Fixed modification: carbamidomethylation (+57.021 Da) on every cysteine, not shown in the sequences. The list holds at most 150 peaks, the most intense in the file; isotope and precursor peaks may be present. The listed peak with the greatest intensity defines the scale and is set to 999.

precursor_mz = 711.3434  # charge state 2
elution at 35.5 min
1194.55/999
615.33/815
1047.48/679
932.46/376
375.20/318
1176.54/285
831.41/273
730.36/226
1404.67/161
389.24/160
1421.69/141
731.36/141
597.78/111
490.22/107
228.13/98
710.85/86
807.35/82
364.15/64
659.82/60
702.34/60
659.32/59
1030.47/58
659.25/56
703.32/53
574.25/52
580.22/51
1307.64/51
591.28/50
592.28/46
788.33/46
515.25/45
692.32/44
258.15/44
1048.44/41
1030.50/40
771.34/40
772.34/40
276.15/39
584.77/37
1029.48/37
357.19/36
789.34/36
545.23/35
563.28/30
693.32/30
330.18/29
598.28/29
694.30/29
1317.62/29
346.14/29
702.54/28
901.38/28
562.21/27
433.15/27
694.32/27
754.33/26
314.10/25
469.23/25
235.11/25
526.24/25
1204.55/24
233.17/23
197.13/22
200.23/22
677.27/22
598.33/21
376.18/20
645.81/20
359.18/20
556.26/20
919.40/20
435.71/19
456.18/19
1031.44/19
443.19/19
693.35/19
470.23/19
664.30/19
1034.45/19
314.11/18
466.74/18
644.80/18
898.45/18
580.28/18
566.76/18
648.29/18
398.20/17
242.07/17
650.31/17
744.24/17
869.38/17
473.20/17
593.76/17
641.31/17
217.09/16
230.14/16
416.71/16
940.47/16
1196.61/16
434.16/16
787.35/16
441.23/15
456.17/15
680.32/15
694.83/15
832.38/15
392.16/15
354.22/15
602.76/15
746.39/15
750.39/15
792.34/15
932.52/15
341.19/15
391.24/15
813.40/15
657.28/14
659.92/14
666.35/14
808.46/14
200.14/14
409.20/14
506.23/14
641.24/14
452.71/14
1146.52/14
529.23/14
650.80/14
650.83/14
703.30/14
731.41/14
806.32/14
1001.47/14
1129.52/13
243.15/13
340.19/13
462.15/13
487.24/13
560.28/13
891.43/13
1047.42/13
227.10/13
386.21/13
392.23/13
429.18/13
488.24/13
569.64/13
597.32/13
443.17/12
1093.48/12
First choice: NLFDTTDPEIEK
Match confidence: 99%
Molecular formula: C62H96N14O24 | Calculated monoisotopic mass: 1420.6722 Da | Precursor error: +0.0 ppm | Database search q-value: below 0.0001 | Order taken from the database: P8-E9, E11-K12
Matched peaks: y2 276.15 | y3 389.24 | y5 615.33 | y6 730.36 | y7 831.41 | y8 932.46 | y9 1047.48 | y10 1194.55 | y10 2+ 597.78 | y11 1307.64 | b2 228.13 | b3 375.20 | b4 490.22 | b5 591.28 | b6 692.32 | b7 807.35 | b10 1146.52 | y2-H2O 258.15 | y5-H2O 597.32 | y7-H2O 813.40 | y9-H2O 1029.48 | y9-NH3 1030.47 | y9-H2O 2+ 515.25 | y10-H2O 1176.54 | y11-NH3 2+ 645.81 | b3-H2O 357.19 | b4-NH3 473.20 | b5-NH3 574.25 | b10-NH3 1129.52 | a2 200.14 | a5 563.28 | p-H2O 2+ 702.34 | p 1421.69 | internal-PE 227.10 | internal-PEI 340.19 | internal-LFD 376.18 | internal-DTTD 433.15 | internal-DTTD M+1 434.16 | y10 2+ M+1 598.28 | y6 M+1 731.36

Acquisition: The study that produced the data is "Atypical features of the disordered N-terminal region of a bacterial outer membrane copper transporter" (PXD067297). The sample under study is from Caulobacter vibrioides NA1000. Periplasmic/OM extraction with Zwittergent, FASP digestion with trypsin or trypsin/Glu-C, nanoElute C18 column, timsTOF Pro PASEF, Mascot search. Sample details: strain: NA1000; medium: PYE. Enzyme: trypsin. Data acquired on timsTOF Pro.